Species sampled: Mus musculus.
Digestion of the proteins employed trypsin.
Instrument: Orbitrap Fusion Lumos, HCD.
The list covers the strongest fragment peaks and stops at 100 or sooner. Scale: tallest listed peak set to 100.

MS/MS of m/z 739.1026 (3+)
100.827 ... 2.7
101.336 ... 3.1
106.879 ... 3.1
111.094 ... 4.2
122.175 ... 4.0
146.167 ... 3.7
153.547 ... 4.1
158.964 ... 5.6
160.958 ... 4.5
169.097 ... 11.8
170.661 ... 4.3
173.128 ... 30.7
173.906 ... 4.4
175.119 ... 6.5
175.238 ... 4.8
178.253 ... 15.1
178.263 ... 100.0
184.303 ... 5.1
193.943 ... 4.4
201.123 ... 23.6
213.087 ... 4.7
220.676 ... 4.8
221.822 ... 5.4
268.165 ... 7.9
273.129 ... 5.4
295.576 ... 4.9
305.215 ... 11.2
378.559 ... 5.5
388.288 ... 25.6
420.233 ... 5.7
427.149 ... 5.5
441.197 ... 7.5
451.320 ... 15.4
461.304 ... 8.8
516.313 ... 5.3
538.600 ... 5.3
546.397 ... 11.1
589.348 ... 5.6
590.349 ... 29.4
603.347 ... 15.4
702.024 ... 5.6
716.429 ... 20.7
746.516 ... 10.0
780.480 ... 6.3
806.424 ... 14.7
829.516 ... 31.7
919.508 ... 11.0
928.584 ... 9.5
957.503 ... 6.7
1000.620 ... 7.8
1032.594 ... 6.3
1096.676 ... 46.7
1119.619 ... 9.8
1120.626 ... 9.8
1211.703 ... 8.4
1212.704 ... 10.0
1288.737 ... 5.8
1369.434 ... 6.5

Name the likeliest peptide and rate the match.
SLLK(tmtpro)EEDPAVLISEVLR, probability 99%

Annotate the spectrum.
173.128 (a2); 175.119 (y1); 201.123 (b2); 268.165 (PAV internal); 305.215 (tag ion); 516.313 (y4); 603.347 (y5); 716.429 (y6); 746.516 (b4); 806.424 (K(tmtpro)EED internal); 829.516 (y7); 928.584 (y8); 1096.676 (y10); 1119.619 (b7); 1120.626 (b7 M+1); 1211.703 (y11); 1212.704 (y11 M+1)

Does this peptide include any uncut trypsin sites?
Total missed: 1 (after K4).